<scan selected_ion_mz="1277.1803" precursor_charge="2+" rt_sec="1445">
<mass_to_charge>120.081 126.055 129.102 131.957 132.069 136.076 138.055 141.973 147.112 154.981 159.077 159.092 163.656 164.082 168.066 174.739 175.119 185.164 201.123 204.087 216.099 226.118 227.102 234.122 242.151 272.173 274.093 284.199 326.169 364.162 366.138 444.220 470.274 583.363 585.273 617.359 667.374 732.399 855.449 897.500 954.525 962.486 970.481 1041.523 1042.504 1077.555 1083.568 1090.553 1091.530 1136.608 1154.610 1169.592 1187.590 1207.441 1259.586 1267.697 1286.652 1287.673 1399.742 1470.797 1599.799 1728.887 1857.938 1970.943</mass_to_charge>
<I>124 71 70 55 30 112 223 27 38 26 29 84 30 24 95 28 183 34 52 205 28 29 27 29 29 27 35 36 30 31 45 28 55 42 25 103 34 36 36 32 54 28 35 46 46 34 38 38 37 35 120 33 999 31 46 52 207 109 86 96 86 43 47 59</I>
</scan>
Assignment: GLLWLLEEEALVPGATEDTLLDR
Match probability: 0.90
Close rivals: GLLWLLEEEALVPGASEDTLLER, probability 0.10
Different peptides fit this precursor.
PTMs: none; Calculated monoisotopic mass: 2552.3374 Da; Bonds covered: 15 of 22; Observed mass: 2552.346 Da; Order not fixed by the main ion series: G1-L3, G14-A15, T16-E17, T19-D22
Assigned peaks for the leading candidate: 175.12 is y1, 617.36 is y5, 732.40 is y6, 962.49 is y8, 1090.55 is y10, 1187.59 is y11, 1286.65 is y12, 1399.74 is y13, 1470.80 is y14, 1599.80 is y15, 1728.89 is y16, 1857.94 is y17, 284.20 is b3, 470.27 is b4, 583.36 is b5, 954.53 is b8, 1083.57 is b9, 1154.61 is b10, 1267.70 is b11, 1169.59 is y11-H2O, 1136.61 is b10-H2O, 226.12 is PGA internal, 159.09 is Imm-W

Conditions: The sample: strain: H9c2. Enzyme: trypsin. Frag. method: HCD.